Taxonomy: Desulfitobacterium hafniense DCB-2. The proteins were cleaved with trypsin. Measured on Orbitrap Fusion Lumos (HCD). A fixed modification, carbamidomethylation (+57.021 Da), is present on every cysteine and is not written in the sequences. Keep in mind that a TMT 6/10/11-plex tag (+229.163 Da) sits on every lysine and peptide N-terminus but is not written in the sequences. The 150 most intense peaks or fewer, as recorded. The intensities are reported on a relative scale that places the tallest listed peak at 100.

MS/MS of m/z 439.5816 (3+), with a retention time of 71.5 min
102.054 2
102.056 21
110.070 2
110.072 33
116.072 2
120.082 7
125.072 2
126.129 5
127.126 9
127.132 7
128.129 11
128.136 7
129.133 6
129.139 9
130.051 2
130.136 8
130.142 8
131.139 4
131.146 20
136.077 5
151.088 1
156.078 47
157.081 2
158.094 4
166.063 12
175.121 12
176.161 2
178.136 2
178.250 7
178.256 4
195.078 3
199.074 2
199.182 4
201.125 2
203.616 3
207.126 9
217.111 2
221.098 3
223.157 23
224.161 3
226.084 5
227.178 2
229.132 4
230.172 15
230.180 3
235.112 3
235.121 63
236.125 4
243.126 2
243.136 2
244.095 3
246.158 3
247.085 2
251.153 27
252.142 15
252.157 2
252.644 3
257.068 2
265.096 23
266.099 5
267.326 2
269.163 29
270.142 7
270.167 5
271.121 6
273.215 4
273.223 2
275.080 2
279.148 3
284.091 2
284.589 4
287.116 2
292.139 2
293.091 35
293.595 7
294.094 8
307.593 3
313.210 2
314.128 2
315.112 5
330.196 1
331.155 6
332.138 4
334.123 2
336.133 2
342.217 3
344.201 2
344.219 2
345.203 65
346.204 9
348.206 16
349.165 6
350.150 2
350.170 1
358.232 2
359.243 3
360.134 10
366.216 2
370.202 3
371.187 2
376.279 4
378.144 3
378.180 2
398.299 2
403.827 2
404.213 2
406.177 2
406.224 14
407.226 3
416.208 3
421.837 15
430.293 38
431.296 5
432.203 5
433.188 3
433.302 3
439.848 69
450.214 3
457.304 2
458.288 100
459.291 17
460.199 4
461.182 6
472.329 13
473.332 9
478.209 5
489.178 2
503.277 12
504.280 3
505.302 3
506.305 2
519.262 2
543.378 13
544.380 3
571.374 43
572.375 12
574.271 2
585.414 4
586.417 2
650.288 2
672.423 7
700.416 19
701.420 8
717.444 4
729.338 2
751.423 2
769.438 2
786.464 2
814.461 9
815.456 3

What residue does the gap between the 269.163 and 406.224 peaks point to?
A residue mass of 137.059, that of histidine (H), matches the observed gap of 137.061.

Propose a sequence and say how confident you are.
DLLENPHIH
Conf.: 99%

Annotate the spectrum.
| m/z | ion |
|---|---|
| 458.288 | b2 |
| 345.203 | b1 |
| 235.121 | PH internal |
| 156.078 | y1 |
| 571.374 | b3 |
| 430.293 | a2 |
| 110.072 | immonium H |
| 269.163 | y2 |
| 251.153 | y2-H2O |
| 102.056 | immonium E |
| 131.146 | reporter |
| 700.416 | b4 |
| 459.291 | b2 isotope |
| 348.206 | PHI internal |
| 252.142 | y4^2+ |
| 230.172 | cleaved tag |
| 406.224 | y3 |
| 543.378 | a3 |
| 503.277 | y4 |
| 572.375 | b3 isotope |
| 128.129 | reporter |
| 346.204 | b1 isotope |
| 814.461 | b5 |
| 127.126 | reporter |
| 129.139 | reporter |
| 207.126 | PH-CO internal |
| 701.420 | b4 isotope |
| 130.136 | reporter |
| 130.142 | reporter |
| 672.423 | a4 |
| 127.132 | reporter |
| 128.136 | reporter |
| 349.165 | NPH internal |
| 129.133 | reporter |
| 431.296 | a2 isotope |
| 226.084 | EN-H2O internal |
| 126.129 | reporter |
| 270.167 | y2 isotope |
| 478.209 | ENPH internal |
| 236.125 | PH internal isotope |
| 131.139 | reporter |
| 199.182 | LL-CO internal |
| 252.644 | y4^2+ isotope |
| 504.280 | y4 isotope |
| 544.380 | a3 isotope |
| 244.095 | EN internal |
| 407.226 | y3 isotope |
| 203.616 | y3^2+ |
| 729.338 | y6-NH3 |
| 227.178 | LL internal |
| 243.136 | LE internal |
| 786.464 | a5 |
| 157.081 | y1 isotope |
| 252.157 | y2-H2O isotope |
| 350.170 | NPH internal isotope |

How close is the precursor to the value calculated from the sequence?
Computed m/z 439.5769, giving +10.8 ppm error.

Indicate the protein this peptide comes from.
DegV family protein (Dhaf_2801, B8FXA6), residues 105 to 113.

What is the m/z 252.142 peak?
At m/z 252.142 the ion is y4^2+, which denotes the last 4 residues (PHIH), charge 2+.